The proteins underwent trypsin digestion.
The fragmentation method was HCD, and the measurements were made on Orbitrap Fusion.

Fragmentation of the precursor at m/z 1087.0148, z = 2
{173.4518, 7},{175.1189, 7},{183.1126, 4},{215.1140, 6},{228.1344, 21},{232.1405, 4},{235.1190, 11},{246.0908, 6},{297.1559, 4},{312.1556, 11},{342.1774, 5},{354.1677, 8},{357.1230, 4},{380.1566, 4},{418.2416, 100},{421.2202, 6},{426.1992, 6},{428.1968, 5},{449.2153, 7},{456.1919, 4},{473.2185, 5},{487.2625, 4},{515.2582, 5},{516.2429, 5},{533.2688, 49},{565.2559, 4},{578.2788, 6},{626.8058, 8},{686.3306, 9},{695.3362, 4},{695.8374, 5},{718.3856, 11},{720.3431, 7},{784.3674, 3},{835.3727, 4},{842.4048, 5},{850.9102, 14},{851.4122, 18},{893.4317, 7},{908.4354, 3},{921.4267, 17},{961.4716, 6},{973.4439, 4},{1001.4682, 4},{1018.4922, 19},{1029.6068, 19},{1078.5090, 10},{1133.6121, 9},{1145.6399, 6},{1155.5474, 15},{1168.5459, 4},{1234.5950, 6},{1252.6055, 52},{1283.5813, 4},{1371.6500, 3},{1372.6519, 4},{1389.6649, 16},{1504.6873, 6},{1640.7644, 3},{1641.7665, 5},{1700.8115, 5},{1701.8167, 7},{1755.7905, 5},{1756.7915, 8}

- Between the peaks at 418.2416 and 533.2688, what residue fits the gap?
  The gap equals 115.0272 and corresponds to asparagine (N) with deamidation, which has a residue mass of 115.0269.

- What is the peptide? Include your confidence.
  - GAVMNPVDHPHGGGEGKN[+0.9840]SVGR | 0.99

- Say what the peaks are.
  {"y1": 175.1189, "y2-NH3": 215.1140, "b3": 228.1344, "y2": 232.1405, "internal HP": 235.1190, "internal MN": 246.0908, "internal PVD": 312.1556, "y4": 418.2416, "internal NPVD": 426.1992, "internal PVDH": 449.2153, "b5-NH3": 456.1919, "b5": 473.2185, "y5-H2O": 515.2582, "y5-NH3": 516.2429, "y5": 533.2688, "b11 2+": 578.2788, "y13 2+": 626.8058, "y14-H2O 2+": 686.3306, "y14 2+": 695.3362, "y14 2+ M+1": 695.8374, "y7": 718.3856, "b8": 784.3674, "y17-NH3 2+": 842.4048, "y17 2+": 850.9102, "y17 2+ M+1": 851.4122, "a9": 893.4317, "b9": 921.4267, "y10": 961.4716, "y19 2+": 973.4439, "precursor-NH3 2+": 1078.5090, "b11": 1155.5474, "y13-H2O": 1234.5950, "y13": 1252.6055, "y14-H2O": 1371.6500, "y14-H2O M+1": 1372.6519, "y14": 1389.6649, "y15": 1504.6873, "b17": 1640.7644, "b17 M+1": 1641.7665, "y17": 1700.8115, "y17 M+1": 1701.8167, "b18": 1755.7905, "b18 M+1": 1756.7915}